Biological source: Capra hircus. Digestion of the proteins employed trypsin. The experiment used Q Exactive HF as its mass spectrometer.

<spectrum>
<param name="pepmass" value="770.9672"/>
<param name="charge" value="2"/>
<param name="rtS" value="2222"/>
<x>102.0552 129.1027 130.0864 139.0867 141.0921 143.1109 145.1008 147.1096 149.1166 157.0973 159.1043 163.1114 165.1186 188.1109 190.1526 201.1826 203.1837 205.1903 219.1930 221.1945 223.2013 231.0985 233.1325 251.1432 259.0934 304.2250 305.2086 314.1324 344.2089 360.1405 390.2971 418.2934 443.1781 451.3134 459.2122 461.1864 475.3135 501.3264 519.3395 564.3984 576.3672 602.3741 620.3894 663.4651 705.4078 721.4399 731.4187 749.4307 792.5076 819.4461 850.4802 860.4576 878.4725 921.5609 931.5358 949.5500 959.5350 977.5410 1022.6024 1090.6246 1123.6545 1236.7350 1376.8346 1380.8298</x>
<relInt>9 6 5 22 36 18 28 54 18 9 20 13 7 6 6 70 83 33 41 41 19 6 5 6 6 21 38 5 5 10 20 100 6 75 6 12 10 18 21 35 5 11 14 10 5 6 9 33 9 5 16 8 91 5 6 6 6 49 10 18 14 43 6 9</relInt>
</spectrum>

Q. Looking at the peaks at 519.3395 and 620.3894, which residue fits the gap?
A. Subtraction gives 101.0499, which matches the residue mass of threonine (T) (101.0477).

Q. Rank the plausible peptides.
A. [iTRAQ8plex]-LTTEEVIK[iTRAQ8plex]
Estimated probability: 0.99
Alternatives: none

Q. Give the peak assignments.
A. 451.3134: y1 +K[iTRAQ8plex] | 564.3984: y2 +I | 663.4651: y3 +V | 792.5076: y4 +E | 921.5609: y5 +E | 1022.6024: y6 +T | 1123.6545: y7 +T | 418.2934: b1 +[iTRAQ8plex]-L | 519.3395: b2 +T | 620.3894: b3 +T | 749.4307: b4 +E | 878.4725: b5 +E | 977.5410: b6 +V | 1090.6246: b7 +I | 501.3264: b2-H2O | 602.3741: b3-H2O | 731.4187: b4-H2O | 860.4576: b5-H2O | 959.5350: b6-H2O | 390.2971: a1 | 721.4399: a4 | 850.4802: a5 | 949.5500: a6 | 231.0985: int TE | 259.0934: int EE | 360.1405: int TEE | 461.1864: int TTEE | 102.0552: immonium E | 305.2086: cleaved tag